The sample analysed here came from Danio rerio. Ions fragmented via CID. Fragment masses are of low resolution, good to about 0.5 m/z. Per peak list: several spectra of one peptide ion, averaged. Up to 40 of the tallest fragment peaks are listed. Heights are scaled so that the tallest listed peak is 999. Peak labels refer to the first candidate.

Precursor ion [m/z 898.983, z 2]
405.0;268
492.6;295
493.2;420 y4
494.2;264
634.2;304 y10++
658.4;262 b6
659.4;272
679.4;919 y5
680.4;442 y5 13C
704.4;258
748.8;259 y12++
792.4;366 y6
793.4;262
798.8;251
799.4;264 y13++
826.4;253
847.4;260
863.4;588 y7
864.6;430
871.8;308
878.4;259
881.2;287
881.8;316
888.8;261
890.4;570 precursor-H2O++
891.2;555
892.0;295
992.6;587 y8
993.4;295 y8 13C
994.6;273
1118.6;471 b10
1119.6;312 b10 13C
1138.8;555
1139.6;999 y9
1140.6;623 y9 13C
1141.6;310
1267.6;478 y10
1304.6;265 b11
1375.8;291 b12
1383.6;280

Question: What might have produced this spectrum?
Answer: LSTLDKFEAIWAQFK
Confidence: near certain